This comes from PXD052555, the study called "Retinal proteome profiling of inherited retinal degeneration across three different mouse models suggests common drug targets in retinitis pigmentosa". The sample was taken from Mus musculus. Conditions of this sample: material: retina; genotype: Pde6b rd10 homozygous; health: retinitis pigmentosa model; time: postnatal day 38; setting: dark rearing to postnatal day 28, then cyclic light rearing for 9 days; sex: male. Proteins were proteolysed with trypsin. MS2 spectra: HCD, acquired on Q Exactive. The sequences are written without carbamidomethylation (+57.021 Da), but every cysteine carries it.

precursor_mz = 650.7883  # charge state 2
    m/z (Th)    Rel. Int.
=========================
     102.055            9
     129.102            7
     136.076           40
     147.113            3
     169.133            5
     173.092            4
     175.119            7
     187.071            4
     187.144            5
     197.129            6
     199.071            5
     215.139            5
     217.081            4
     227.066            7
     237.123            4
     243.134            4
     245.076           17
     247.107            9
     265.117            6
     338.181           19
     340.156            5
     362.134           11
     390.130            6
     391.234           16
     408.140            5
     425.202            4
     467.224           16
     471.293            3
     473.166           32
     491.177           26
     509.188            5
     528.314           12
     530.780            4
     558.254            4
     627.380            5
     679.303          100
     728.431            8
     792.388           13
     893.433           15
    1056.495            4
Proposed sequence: EDYTIPDEYR
Match probability: 0.99
Chemical formula: C57H81N13O22
Calculated mass: 1299.5619 Da
Error: +0.1 ppm
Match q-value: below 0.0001
Protein match: Matrin-3 (Matr3, Q8K310)
Species: Mus musculus
Precursor neutral mass: 1299.562 Da
Explained peaks: y1 +R = 175.119 | y2 +Y = 338.181 | y3 +E = 467.224 | y5 +PD = 679.303 | y5++ = 340.156 | y6 +I = 792.388 | y7 +T = 893.433 | y8 +Y = 1056.495 | b2 +ED = 245.076 | b3 +Y = 408.140 | b4 +T = 509.188 | b2-H2O = 227.066 | b3-H2O = 390.130 | b4-H2O = 491.177 | a1 = 102.055 | a2 = 217.081 | internal TI-CO = 187.144 | internal TI-H2O = 197.129 | internal TI = 215.139 | internal YT-CO = 237.123 | internal YT-H2O = 247.107 | internal YT = 265.117 | imm(Y) = 136.076